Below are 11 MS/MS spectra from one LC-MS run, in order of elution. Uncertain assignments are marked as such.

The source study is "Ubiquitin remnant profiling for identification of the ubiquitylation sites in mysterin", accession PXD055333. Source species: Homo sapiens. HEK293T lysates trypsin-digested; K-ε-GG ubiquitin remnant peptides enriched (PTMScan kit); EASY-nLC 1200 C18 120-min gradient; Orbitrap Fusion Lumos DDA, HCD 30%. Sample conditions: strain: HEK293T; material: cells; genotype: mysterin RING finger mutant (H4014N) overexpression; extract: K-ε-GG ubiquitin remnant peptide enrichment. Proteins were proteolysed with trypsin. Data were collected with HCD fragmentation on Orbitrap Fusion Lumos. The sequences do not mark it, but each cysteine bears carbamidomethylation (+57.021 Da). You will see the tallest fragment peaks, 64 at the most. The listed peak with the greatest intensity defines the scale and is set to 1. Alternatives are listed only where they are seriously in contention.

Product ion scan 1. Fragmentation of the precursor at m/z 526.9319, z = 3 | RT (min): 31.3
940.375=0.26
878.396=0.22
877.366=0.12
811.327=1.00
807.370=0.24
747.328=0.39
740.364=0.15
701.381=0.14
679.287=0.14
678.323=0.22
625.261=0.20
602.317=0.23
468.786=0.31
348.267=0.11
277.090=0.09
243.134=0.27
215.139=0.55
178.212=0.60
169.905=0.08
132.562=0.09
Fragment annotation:
807.370 y5
602.317 b6
678.323 y4
878.396 y6
740.364 y12^2
701.381 b7
Possible peptides:
1. VGSKTEVAECK(gg)EK (85%)
2. VGSKTEVAECKEK(gg) (5%)
Modified residues: a diglycine remnant of ubiquitin on K11; Formula: C64H111N19O25S; Matched intensity: 22%

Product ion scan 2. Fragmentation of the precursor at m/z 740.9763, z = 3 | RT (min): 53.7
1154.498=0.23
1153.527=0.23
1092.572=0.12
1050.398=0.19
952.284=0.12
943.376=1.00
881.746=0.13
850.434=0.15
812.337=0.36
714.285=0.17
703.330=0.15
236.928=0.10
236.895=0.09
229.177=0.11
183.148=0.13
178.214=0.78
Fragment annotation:
943.376 y7
812.337 y6
1153.527 y9
1050.398 b8-H2O
Possible peptides:
1. ETM(ox)CSSK(gg)NPIMSQCFDR (60%)

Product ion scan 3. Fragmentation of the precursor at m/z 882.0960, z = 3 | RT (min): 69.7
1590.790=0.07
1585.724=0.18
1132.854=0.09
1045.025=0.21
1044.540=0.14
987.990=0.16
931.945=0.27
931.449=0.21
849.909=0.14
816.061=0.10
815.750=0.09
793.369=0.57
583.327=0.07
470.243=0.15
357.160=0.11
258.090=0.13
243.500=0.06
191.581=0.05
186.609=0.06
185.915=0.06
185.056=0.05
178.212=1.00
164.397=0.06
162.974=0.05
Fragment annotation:
793.369 y14^2
931.945 y16^2+i
931.449 y16^2
1585.724 y14
987.990 y17^2
470.243 int(PCVL)
1044.540 y18^2
849.909 y15^2
357.160 int(PCV)
583.327 int(PCVLI)
Possible peptides:
1. EAPCVLIYIPDGHTKEMPTSGSK(gg) (50%)
2. EAPCVLIYIPDGHTK(gg)EMPTSGSK (10%)

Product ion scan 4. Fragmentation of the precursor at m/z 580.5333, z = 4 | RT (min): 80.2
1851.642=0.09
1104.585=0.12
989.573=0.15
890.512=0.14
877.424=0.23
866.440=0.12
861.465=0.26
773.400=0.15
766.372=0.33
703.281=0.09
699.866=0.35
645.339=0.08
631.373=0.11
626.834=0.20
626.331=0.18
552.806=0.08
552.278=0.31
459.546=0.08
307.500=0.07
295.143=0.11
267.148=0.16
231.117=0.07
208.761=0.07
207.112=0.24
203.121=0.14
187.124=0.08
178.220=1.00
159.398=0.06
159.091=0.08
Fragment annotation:
699.866 y10^2
861.465 y6
626.834 y9^2+i
626.331 y9^2
773.400 y11^2
989.573 y7
203.121 a2
1104.585 y8
631.373 y4
703.281 b6
552.806 y8^2
159.091 imm W
231.117 b2
Possible peptides:
1. MVDGWNAFFFDKTEELK(gg)K (98%)
Modified residues: a diglycine remnant of ubiquitin on K17; Formula: C107H155N25O31S; Matched intensity: 38%

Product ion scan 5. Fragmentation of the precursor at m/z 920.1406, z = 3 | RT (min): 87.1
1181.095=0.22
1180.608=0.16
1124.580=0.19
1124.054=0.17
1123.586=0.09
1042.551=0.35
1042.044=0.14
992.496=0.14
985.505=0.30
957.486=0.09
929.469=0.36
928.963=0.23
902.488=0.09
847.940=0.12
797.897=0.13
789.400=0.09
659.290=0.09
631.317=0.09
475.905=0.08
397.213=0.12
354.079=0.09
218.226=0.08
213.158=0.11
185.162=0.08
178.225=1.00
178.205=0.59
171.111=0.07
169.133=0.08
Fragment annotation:
929.469 y14^2+i
985.505 y15^2
928.963 y14^2
1180.608 y18^2
1042.044 y16^2
797.897 y12^2
397.213 y3
1123.586 y17^2
902.488 b8
789.400 b7
171.111 b2
Possible peptides:
1. LGDLNYLIYVFPDRPK(gg)DEVYSK (75%)
2. LGDLNYLIYVFPDRPKDEVYSK(gg) (10%)

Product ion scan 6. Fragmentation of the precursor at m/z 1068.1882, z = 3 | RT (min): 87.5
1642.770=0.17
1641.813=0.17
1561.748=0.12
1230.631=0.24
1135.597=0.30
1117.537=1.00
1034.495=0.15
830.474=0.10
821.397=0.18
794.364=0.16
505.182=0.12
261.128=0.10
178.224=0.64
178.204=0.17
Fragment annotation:
1117.537 y9
1135.597 b8
1230.631 y10
821.397 y14^2
1641.813 y14
794.364 b6
1034.495 y18^2
1561.748 b12
261.128 b2
Possible peptides:
1. LM(ox)YQELK(gg)VPAEEPANELPMNEIEAWK (60%)

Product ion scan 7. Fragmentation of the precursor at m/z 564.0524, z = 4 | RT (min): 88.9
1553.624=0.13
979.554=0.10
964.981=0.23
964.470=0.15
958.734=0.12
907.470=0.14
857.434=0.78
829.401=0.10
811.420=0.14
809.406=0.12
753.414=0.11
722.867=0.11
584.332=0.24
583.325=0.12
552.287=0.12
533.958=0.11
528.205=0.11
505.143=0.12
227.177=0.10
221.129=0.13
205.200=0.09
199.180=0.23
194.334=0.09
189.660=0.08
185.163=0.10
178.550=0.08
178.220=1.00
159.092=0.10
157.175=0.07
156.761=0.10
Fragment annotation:
857.434 y13^2
199.180 a2
964.470 y15^2
552.287 y4
227.177 b2
Possible peptides:
1. ILVDVPFDRFDAAK(gg)FVMR (60%)

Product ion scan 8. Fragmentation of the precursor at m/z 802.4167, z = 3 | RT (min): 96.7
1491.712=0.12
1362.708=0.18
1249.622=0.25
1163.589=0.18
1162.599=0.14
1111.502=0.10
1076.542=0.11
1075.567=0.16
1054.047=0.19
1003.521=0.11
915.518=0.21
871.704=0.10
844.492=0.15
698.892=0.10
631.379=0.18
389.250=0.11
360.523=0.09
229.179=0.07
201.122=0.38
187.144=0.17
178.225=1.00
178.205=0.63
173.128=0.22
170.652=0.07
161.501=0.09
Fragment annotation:
201.122 b2
1249.622 y11
173.128 a2
915.518 y8
631.379 y5
1362.708 y12
1075.567 y9
844.492 y7
1162.599 y10
389.250 y3
Possible peptides:
1. SLVSDIGK(gg)ELSSCANVLELTR (90%)
Modified residues: a diglycine remnant of ubiquitin on K8; Formula: C100H173N29O37S; Matched intensity: 39%

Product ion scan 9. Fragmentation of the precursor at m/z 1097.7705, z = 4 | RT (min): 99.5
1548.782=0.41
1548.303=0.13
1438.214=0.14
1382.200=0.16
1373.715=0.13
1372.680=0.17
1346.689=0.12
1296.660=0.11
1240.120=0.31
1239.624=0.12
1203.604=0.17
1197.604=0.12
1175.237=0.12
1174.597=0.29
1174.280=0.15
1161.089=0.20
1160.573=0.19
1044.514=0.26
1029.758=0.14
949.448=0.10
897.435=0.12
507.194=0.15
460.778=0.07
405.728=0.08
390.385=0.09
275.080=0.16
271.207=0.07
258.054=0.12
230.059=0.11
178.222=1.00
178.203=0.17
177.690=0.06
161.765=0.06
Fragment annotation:
1240.120 y22^2+i
1044.514 y9
1160.573 y20^2
1382.200 y25^2
275.080 b2
1174.280 y32^3
507.194 int(PYMD)
1548.303 y28^2
897.435 y8
1346.689 y24^2
258.054 b2-NH3
1239.624 y22^2
Possible peptides:
1. CNPYMDSPQSIGFQATISAPHMHAYALELLFDQLHEGAK (60%)

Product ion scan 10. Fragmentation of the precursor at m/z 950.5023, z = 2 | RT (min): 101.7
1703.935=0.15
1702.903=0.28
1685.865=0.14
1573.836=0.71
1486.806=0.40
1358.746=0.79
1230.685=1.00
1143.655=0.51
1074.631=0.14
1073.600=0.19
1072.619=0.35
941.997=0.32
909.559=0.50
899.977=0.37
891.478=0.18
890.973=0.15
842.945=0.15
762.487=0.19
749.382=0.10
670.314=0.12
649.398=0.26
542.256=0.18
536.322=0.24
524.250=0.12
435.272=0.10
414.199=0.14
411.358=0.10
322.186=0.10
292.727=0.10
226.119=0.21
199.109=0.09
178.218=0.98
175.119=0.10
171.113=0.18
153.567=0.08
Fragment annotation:
1230.685 y10
1358.746 y11
1573.836 y13
1143.655 y9
909.559 y7
1486.806 y12
899.977 y15^2
1072.619 y8
649.398 y5
536.322 y4
226.119 int(PQ)
762.487 y6
891.478 y15-H2O^2+i
542.256 b5
171.113 a2
842.945 y14-NH3^2
890.973 y15-H2O^2
414.199 b4
670.314 b6
524.250 b5-H2O
322.186 y2
175.119 y1
435.272 y3
199.109 b2
Possible peptides:
1. TPQSQQSAYFLLTLFR (99%)
Modified residues: none; Formula: C88H134N22O25; Matched intensity: 73%

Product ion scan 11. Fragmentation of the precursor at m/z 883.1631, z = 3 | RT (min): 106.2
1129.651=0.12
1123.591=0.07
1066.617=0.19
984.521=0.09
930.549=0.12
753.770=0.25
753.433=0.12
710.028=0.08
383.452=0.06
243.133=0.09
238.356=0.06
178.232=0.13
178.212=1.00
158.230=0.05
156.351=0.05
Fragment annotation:
753.770 y19^3+i
1066.617 y9
753.433 y19^3
1129.651 y19^2
930.549 y15^2
243.133 b2
984.521 b9
Possible peptides:
1. LEFPPGFPVK(gg)IEIPLFHVLNAR (60%)